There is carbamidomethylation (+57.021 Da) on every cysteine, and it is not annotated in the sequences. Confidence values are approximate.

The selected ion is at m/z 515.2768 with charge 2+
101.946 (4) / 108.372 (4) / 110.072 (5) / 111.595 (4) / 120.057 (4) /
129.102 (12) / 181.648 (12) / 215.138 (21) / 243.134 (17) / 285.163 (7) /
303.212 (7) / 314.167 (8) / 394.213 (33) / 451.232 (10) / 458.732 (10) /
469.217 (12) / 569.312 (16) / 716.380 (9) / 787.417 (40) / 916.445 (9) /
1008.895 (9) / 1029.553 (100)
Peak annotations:
787.417 → y6
394.213 → y6(2+)
215.138 → a2
243.134 → b2
569.312 → y4
129.102 → y1-18
458.732 → y7(2+)
716.380 → y5
314.167 → b3
303.212 → y2
285.163 → y4(2+)
110.072 → imm(H)
Match: LEAFHERK
Estimated confidence: confident
Competing matches: n/a
Modified residues: none | Mass error: -1.2 ppm | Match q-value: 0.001 | Stretches of unproven order: H5-E6, R7-K8

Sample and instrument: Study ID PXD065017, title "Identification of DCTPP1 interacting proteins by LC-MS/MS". The sample was sourced from Homo sapiens. The study identifies proteins interacting with DCTPP1 in a human first-trimester extravillous trophoblast cell line, to explain how DCTPP1 protects against oxidative stress and apoptosis. HA-tagged DCTPP1 was immunoprecipitated with anti-HA beads and compared with control immunoprecipitates, three replicates each, by label-free LC-MS/MS. The peptides come from proteins digested with trypsin. Spectrometer: Orbitrap Eclipse. Processing: isotope clusters collapsed and converted to charge 1; other peaks left as measured.